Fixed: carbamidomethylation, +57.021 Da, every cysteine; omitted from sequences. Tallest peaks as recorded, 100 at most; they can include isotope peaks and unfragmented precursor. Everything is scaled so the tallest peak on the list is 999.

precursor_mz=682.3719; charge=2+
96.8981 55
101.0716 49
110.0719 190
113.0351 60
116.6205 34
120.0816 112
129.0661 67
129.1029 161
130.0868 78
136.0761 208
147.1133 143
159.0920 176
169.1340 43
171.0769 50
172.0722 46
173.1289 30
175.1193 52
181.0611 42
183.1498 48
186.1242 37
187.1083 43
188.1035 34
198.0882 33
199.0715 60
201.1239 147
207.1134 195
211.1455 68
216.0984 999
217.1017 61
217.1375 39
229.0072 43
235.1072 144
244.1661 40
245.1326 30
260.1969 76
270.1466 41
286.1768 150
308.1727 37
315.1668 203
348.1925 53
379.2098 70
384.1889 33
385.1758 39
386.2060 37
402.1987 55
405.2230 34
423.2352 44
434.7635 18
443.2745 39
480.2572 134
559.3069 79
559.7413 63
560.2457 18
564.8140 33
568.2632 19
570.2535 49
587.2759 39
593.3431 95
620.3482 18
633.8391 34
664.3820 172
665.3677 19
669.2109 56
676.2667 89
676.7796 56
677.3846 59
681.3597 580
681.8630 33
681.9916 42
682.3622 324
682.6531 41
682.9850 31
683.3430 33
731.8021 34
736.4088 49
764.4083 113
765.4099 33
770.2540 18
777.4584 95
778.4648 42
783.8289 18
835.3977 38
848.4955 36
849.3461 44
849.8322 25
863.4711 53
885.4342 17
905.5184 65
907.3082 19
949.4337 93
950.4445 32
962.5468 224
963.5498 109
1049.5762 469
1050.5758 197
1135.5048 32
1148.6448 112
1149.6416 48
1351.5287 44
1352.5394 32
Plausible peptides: {"TNVSGGAIALGHPLG": 0.99}
Mods: none
Chemical formula: C59H98N18O19
Share of listed intensity explained: 48%
Organism: Mus musculus
Observed mass: 1362.729 Da
Residues whose order the peaks leave open: T1-N2, P13-G15
Peaks accounted for:
| m/z | ion |
|---|---|
| 101.0716 | internal-GA-CO |
| 110.0719 | imm H |
| 129.0661 | internal-GA |
| 183.1498 | internal-PL-CO |
| 187.1083 | internal-VS |
| 188.1035 | a2 |
| 198.0882 | b2-H2O |
| 199.0715 | b2-NH3 |
| 211.1455 | internal-PL |
| 216.0984 | b2 |
| 217.1017 | b2 isotope |
| 286.1768 | y3 |
| 308.1727 | internal-LGH |
| 315.1668 | b3 |
| 379.2098 | internal-ALGH |
| 384.1889 | b4-H2O |
| 385.1758 | b4-NH3 |
| 402.1987 | b4 |
| 405.2230 | y4-H2O |
| 423.2352 | y4 |
| 480.2572 | y5 |
| 570.2535 | b7-NH3 |
| 587.2759 | b7 |
| 593.3431 | y6 |
| 664.3820 | y7 |
| 777.4584 | y8 |
| 778.4648 | y8 isotope |
| 848.4955 | y9 |
| 905.5184 | y10 |
| 962.5468 | y11 |
| 963.5498 | y11 isotope |
| 1049.5762 | y12 |
| 1050.5758 | y12 isotope |
| 1148.6448 | y13 |
| 1149.6416 | y13 isotope |

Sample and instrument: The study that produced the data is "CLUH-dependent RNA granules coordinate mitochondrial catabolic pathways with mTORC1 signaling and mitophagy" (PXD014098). Sample species: Mus musculus. Sample conditions: material: primary hepatocytes; genotype: liver-specific Cluh knockout. The enzyme used for digestion was trypsin. Fragmentation: HCD; instrument: Q Exactive.